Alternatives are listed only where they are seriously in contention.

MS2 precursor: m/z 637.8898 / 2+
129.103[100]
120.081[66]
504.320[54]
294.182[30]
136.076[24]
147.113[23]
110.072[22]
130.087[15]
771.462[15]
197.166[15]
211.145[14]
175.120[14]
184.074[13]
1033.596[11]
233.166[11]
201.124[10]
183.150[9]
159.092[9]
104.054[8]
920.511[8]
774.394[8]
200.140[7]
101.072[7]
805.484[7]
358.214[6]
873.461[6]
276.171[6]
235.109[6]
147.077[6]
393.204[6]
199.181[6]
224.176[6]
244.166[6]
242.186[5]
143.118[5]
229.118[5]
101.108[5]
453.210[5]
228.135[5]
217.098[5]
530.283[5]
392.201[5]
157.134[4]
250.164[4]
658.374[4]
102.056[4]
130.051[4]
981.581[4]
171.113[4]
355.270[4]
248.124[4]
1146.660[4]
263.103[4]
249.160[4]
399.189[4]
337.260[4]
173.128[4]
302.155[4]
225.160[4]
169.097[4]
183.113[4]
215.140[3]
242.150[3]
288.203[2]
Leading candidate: KLLDTSLPLFK
Reliability: 99%
Modified residues: none | Precursor mass error: +0.4 ppm | Protein: Deoxyhypusine hydroxylase (lia1, Q7S891) | Location: 179-189 | Species: Neurospora crassa | Precursor neutral mass: 1273.765 Da | Order not fixed by the main ion series: K1-L2, T5-S6, P8-L9
Fragment annotation:
  101.108 a1
  120.081 imm F
  129.103 y1-H2O
  130.087 y1-NH3
  147.113 y1
  224.176 b2-H2O
  225.160 b2-NH3
  242.186 b2
  276.171 y2-H2O
  294.182 y2
  337.260 b3-H2O
  355.270 b3
  358.214 int. PLF
  504.320 y4
  658.374 b6
  771.462 b7
  805.484 y7
  920.511 y8
  1033.596 y9

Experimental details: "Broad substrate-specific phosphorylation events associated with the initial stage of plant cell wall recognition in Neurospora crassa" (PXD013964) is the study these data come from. Sample from Neurospora crassa. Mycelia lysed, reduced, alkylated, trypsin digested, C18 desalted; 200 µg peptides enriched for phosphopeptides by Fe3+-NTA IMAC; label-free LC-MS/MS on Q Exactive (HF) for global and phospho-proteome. Sample conditions: strain: FGSC 2489; genotype: wild type; medium: Vogel's salts, pre-grown on 2% sucrose; treatment: D-xylose; dose: 2 mM; time: 2 minute. Peptides were generated by digestion with trypsin.